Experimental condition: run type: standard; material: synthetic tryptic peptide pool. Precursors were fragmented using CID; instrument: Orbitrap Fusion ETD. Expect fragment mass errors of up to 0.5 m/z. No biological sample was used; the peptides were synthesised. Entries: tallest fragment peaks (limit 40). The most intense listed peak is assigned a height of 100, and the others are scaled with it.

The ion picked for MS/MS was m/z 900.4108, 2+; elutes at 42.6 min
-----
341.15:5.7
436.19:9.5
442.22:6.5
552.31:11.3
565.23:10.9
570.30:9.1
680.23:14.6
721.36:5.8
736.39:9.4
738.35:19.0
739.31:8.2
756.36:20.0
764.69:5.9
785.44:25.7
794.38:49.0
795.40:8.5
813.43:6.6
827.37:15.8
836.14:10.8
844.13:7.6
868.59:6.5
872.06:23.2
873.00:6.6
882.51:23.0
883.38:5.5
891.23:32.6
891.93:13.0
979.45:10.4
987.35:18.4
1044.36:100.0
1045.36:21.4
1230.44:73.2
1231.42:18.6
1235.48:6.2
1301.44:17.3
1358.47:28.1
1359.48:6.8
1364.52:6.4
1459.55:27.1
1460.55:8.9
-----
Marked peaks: 1044.36 y8+, 1230.44 y9+, 794.38 y13++, 891.23 p-H2O++, 1358.47 y11+, 1459.55 y12+, 785.44 y13-H2O++ or a8+, 1045.36 y8+ iso1, 756.36 b7+, 738.35 b7-H2O+, 1231.42 y9+ iso1, 987.35 y7+, 1301.44 y10+, 827.37 y6+, 680.23 y5+, 552.31 b6-H2O+, 565.23 y4+, 436.19 y3+, 570.30 b6+, 1460.55 y12+ iso1, 844.13 y14++, 1359.48 y11+ iso1, 813.43 b8+, 442.22 b4+, 1364.52 b12+, 1235.48 b11+, 721.36 y12-H2O++, 341.15 b3+
Rank 1: LVQTGAWGC[Carbamidomethyl]FDEFNR (0.99)
Calculated monoisotopic mass: 1798.8097 Da | Precursor error: -1.5 ppm | Share of listed intensity explained: 82% | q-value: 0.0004 | Measured neutral mass: 1798.807 Da | Residues whose order the peaks leave open: F13-R15